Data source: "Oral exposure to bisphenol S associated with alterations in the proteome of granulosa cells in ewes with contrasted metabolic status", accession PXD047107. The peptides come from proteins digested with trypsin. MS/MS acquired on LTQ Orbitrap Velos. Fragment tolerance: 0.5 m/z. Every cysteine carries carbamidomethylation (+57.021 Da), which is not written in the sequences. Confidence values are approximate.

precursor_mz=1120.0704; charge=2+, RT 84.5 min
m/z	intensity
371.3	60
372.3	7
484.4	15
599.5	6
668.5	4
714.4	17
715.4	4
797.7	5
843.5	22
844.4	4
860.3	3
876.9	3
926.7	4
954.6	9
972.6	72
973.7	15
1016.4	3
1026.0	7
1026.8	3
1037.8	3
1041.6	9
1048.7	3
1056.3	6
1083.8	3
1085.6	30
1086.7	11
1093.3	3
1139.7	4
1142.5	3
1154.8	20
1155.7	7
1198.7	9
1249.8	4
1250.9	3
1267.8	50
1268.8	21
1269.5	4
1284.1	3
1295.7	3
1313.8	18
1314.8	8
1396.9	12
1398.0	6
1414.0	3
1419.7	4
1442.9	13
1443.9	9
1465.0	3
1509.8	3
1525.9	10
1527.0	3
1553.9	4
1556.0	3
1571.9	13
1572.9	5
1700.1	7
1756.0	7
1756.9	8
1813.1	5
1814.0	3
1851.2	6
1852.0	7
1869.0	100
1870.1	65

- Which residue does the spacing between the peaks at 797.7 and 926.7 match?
  The observed gap, 129.0, agrees with the residue mass of glutamate (E), 129.0.

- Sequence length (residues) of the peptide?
  19 residues long.

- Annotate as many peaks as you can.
  y(3) +PVR = 371.3, y(4) +I = 484.4, y(5) +D = 599.5, y(6) +D = 714.4, y(7) +E = 843.5, y(8) +E = 972.6, y(9) +I = 1085.6, y(10) +L = 1198.7, y(11) +D = 1313.8, y(12) +E = 1442.9, y(13) +E = 1571.9, y(14) +Q = 1700.1, y(15) +L = 1813.1, b(6) = 668.5, b(7) +E = 797.7, b(8) +E = 926.7, b(9) +D = 1041.6, b(10) +L = 1154.8, b(11) +I = 1267.8, b(12) +E = 1396.9, b(13) +E = 1525.9, b(15) +DD = 1756.0, b(16) +I = 1869.0, y(11)-H2O = 1295.7, y(13)-H2O = 1553.9, b(11)-H2O = 1249.8, b(16)-NH3 = 1852.0, y(8)-H2O or y(16)-H2O++ = 954.6, y(3) 13C = 372.3, y(6) 13C = 715.4, y(7) 13C = 844.4, y(8) 13C = 973.7, y(9) 13C = 1086.7, b(10) 13C = 1155.7, b(11) 13C = 1268.8, y(11) 13C = 1314.8, b(12) 13C = 1398.0, y(12) 13C = 1443.9, b(13) 13C = 1527.0, y(13) 13C = 1572.9, b(15) 13C = 1756.9, y(15) 13C = 1814.0, b(16) 13C = 1870.1

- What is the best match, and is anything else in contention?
  ALELLQEEDLIEEDDIPVR (confidence 99%)

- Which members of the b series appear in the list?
  b6, b7, b8, b9, b10, b11, b12, b13, b15 and b16.